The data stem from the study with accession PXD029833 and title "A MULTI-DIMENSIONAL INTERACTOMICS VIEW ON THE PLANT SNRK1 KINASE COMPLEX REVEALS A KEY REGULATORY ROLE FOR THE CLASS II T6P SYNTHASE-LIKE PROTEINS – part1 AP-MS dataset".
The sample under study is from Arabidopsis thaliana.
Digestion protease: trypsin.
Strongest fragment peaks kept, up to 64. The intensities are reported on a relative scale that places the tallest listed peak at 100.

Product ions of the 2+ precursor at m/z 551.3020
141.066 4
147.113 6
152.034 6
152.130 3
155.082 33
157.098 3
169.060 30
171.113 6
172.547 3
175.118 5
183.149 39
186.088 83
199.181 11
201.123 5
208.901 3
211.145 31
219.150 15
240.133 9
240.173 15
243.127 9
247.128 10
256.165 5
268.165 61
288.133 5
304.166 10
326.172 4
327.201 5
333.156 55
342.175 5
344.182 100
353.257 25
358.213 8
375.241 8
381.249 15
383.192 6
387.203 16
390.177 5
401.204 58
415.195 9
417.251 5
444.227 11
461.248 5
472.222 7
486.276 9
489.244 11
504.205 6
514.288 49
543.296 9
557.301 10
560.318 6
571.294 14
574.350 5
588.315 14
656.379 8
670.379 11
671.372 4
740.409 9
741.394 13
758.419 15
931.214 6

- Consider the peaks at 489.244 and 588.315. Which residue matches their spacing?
  The step is 99.071; valine (V) has residue mass 99.068 and matches it.

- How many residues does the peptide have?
  11 residues.

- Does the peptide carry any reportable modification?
  No modification to report.

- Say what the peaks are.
  247.128 = y2 +LD, 344.182 = y3 +P, 401.204 = y4 +G, 514.288 = y5 +L, 670.379 = y7 +GV, 186.088 = b2 +GQ, 333.156 = b3 +F, 489.244 = b5 +VG, 588.315 = b6 +V, 758.419 = b8 +LG, 326.172 = y3-H2O, 383.192 = y4-H2O, 169.060 = b2-NH3, 415.195 = b4-NH3, 472.222 = b5-NH3, 571.294 = b6-NH3, 740.409 = b8-H2O, 741.394 = b8-NH3, 461.248 = a5, 560.318 = a6, 155.082 = internal-GP, 157.098 = internal-VG, 171.113 = internal-LG, 183.149 = internal-PL-CO, 211.145 = internal-PL, 256.165 = internal-VGV, 268.165 = internal-LGP, 304.166 = internal-FVG, 327.201 = internal-GVLG, 381.249 = internal-LGPL

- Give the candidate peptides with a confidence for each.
  1) GQFVGVLGPLD (confident, 99%)

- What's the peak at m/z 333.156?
  That peak, m/z 333.156, is b3: the first 3 residues (GQF), charge 1+.

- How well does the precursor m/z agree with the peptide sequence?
  The theoretical m/z is 551.3006, which gives an error of +2.6 ppm.

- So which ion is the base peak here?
  The m/z 344.182 peak is y3, meaning the last 3 residues (PLD), charge 1+.